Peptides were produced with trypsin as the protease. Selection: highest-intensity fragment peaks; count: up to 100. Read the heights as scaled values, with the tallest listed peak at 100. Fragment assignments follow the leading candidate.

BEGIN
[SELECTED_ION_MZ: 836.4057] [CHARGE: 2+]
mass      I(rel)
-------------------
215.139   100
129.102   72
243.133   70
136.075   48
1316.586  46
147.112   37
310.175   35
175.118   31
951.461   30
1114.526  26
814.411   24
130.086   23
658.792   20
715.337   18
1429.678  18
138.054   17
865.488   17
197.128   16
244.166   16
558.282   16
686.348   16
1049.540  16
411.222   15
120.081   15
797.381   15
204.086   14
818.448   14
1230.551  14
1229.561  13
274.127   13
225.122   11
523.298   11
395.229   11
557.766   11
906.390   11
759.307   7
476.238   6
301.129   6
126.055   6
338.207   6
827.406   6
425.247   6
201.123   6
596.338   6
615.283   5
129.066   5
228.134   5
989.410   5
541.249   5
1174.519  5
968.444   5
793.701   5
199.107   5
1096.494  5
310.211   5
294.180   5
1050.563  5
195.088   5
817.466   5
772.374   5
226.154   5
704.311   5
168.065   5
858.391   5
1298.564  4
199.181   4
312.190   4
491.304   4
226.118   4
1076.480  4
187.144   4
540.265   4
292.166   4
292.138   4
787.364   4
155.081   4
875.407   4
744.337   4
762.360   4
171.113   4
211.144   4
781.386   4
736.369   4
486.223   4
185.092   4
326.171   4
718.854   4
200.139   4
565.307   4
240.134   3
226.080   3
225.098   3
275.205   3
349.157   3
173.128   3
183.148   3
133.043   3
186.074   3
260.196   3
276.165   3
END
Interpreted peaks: 120.081 [immonium F], 129.102 [y1-H2O], 130.086 [y1-NH3], 136.075 [immonium Y], 147.112 [y1], 173.128 [internal-IS-CO], 201.123 [internal-IS], 215.139 [a2], 225.122 [b2-H2O], 243.133 [b2], 292.166 [y2-H2O], 301.129 [internal-YH], 310.175 [y2], 338.207 [b3-H2O], 411.222 [y3], 425.247 [b4-H2O], 476.238 [y7²⁺], 540.265 [b5-H2O], 541.249 [internal-HQQF], 557.766 [b9²⁺], 558.282 [b5], 615.283 [y9²⁺], 658.792 [y10²⁺], 686.348 [y5], 715.337 [y11²⁺], 797.381 [y6-NH3], 814.411 [y6], 827.406 [p-H2O²⁺], 858.391 [b7], 951.461 [y7], 968.444 [b8-H2O], 1096.494 [b9-H2O], 1114.526 [b9], 1229.561 [y9], 1298.564 [y10-H2O], 1316.586 [y10], 1429.678 [y11]
Sequences that fit:
* EIISDYHQQFTYK (99%)
Precursor error: +1.7 ppm
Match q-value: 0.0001
Observed mass: 1670.797 Da